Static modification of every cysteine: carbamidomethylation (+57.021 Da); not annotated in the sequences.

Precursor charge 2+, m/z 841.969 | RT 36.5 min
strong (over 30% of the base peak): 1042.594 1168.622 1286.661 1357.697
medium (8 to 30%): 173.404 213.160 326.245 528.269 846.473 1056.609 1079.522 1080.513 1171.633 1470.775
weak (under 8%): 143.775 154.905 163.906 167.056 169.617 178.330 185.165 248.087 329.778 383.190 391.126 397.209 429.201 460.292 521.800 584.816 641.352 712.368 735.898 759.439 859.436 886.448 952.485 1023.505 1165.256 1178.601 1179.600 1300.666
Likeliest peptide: VLIADEPVSALDVSVR (very strong, 99%)
Calculated monoisotopic mass: 1681.9251 Da
Share of listed intensity explained: 56%
Cleavages seen: 8 of 15
Organism: Ferrimicrobium acidiphilum
Order not shown by the fragments: V1-L2, P7-V8, A10-D12, V13-R16
Fragment annotation: 185.165 -> a2+; 213.160 -> b2+; 326.245 -> b3+; 429.201 -> int IADE; 460.292 -> y4+; 521.800 -> y10++; 641.352 -> b6+; 735.898 -> y14++; 759.439 -> y7+; 846.473 -> y8+; 1042.594 -> y10+; 1171.633 -> y11+; 1286.661 -> y12+; 1357.697 -> y13+; 1470.775 -> y14+

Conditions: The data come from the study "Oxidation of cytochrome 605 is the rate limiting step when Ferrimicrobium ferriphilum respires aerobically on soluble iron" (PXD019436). The sample is from Ferrimicrobium acidiphilum DSM 19497. The sample: strain: DSM 19497; material: cells. The digest was prepared with trypsin. Instrument used: Orbitrap Fusion. Fragmentation used: HCD.